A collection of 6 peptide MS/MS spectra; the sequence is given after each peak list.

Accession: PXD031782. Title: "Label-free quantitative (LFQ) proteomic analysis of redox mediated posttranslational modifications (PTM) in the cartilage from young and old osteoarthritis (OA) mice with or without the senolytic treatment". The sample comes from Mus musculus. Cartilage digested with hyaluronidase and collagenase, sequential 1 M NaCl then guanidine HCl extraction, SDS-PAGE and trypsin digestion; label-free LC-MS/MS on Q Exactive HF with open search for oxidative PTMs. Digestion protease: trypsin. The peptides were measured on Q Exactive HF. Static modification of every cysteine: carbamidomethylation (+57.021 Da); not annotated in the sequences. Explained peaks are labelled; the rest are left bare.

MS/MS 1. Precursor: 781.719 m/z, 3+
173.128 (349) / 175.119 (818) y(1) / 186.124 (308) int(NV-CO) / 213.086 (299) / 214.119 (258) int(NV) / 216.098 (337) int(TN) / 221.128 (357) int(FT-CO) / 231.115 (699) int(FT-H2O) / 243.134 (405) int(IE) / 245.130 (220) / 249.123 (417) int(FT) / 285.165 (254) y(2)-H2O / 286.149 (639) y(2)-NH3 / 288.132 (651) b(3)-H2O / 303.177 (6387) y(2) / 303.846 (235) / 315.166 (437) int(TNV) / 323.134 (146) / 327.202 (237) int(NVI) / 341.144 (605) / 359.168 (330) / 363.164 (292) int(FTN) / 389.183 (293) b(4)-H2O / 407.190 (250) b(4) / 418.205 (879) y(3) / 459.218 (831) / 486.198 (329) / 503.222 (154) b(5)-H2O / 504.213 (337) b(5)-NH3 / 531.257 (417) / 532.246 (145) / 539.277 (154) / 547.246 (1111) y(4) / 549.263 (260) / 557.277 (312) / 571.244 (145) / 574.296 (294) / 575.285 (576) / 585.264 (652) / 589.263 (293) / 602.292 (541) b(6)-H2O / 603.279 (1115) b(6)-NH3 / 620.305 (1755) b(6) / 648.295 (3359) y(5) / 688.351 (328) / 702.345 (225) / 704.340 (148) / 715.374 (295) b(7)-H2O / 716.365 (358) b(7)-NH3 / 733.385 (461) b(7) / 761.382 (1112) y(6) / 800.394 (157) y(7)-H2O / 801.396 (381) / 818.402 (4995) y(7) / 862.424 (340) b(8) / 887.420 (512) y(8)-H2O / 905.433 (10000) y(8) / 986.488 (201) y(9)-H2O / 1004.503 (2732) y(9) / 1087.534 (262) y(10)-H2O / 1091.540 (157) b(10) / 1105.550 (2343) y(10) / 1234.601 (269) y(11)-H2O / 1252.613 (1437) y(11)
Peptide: ASFTNVIETQFTVSGLTEDQR
Certainty: very strong

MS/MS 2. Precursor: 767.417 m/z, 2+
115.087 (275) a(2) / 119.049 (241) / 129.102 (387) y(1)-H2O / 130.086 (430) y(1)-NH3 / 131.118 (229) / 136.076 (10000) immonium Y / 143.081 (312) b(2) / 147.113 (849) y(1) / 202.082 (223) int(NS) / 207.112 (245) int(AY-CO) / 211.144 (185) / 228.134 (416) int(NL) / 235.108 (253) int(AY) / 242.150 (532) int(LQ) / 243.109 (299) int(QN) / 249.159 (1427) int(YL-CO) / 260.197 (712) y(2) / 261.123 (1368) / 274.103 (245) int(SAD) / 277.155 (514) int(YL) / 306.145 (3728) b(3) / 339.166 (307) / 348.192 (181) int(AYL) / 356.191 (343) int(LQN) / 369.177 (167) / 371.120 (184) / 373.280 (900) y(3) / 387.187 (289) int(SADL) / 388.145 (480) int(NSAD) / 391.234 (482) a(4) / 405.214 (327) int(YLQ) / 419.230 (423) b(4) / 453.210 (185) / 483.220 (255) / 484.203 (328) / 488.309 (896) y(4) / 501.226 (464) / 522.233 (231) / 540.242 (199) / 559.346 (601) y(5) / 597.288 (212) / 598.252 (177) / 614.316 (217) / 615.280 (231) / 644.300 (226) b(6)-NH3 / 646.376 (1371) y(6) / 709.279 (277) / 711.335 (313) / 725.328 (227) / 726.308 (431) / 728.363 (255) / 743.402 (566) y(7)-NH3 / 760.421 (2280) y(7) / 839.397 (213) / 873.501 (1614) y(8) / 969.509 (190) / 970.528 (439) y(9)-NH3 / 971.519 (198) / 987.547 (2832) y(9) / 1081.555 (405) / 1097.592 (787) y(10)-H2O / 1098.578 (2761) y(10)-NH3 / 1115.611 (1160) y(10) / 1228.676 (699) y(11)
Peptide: AAYLQNLNSADLLK
Certainty: very strong

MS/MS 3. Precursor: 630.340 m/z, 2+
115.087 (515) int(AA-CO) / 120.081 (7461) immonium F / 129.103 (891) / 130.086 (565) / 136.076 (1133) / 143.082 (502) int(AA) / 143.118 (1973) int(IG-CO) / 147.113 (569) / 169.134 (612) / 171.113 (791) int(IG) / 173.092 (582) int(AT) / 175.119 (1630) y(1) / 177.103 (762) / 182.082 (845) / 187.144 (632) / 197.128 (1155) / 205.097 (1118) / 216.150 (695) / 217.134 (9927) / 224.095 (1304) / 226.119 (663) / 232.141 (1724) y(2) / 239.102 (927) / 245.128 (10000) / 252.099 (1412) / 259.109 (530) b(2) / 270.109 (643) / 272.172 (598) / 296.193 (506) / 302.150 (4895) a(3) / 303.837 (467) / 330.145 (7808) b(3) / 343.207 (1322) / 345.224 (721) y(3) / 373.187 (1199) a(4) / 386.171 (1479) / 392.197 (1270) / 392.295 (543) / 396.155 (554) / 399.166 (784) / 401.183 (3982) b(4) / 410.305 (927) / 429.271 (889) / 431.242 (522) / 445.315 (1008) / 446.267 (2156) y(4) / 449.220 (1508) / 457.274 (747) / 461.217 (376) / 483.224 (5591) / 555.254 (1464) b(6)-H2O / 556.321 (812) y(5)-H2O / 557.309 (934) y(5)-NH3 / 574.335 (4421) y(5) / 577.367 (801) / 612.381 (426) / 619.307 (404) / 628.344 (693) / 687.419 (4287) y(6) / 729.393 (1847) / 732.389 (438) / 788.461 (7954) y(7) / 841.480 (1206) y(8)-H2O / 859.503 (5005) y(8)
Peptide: [-17.0265]-QFAAATIQTIGR
Certainty: very strong

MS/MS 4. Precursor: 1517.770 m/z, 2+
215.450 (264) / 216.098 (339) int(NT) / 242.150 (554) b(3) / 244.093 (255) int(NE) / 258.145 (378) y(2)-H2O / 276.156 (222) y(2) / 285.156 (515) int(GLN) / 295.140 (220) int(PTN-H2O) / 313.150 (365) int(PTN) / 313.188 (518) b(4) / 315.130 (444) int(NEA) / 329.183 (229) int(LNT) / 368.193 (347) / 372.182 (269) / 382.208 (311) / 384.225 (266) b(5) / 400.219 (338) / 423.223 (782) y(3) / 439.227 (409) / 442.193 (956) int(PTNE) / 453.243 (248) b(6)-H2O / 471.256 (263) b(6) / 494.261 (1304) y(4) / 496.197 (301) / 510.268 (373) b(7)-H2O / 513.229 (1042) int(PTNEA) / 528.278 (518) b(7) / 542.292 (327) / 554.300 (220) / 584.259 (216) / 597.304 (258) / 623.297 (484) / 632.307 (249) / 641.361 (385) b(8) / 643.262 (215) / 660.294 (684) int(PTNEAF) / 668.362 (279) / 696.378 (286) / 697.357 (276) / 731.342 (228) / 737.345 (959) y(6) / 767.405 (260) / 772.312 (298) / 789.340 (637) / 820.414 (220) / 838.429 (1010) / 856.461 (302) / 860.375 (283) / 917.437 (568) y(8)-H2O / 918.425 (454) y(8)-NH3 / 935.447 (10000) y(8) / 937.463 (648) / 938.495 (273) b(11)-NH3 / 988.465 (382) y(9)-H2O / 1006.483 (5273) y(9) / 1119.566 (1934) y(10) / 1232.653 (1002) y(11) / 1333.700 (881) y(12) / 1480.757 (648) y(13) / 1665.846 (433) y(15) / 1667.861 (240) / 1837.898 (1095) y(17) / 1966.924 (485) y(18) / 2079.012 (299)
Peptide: AAVAASGLNTVLEGDGQFTLLAPTNEAFEK
Certainty: very strong

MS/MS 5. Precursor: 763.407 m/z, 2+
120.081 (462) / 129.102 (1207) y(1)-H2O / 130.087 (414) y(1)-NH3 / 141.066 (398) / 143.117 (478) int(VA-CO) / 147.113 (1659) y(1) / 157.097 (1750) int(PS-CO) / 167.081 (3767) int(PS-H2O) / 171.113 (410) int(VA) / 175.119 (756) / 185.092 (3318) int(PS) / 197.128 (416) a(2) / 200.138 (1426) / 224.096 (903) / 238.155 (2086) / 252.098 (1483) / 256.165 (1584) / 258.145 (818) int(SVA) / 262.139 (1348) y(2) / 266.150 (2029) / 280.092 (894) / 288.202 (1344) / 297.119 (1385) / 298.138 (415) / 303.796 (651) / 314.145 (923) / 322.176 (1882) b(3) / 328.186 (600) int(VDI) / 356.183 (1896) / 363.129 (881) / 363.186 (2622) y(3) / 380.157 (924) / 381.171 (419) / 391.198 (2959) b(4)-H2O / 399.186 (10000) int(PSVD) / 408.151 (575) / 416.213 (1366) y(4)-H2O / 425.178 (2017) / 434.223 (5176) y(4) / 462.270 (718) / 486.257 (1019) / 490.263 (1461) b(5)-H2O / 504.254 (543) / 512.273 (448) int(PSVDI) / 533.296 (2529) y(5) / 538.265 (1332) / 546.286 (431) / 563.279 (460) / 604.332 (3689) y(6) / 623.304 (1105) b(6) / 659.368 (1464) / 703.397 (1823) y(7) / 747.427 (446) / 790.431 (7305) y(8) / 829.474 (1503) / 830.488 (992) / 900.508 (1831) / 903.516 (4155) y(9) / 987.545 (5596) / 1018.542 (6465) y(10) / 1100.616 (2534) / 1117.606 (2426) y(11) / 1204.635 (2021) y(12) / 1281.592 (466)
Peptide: [-17.0265]-QLPSVDISVAVATDK
Certainty: very strong

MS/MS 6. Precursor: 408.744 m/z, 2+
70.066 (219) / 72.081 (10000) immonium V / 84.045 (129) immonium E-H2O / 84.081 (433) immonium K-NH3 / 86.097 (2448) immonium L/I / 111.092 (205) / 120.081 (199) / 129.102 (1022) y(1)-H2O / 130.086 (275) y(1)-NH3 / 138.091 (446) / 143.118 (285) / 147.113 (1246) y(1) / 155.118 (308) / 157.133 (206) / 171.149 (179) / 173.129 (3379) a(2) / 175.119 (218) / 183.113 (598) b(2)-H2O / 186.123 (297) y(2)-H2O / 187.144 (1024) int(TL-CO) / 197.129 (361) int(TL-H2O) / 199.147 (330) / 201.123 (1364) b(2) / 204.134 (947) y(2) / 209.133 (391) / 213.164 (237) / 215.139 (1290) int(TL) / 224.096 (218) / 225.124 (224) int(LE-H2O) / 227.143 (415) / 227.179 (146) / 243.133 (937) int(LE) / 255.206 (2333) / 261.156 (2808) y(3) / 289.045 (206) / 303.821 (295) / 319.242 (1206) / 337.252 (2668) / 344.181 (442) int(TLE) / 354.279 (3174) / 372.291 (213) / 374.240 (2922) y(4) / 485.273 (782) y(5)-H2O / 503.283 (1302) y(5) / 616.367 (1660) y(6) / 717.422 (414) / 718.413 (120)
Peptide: VTLELGGK
Certainty: very strong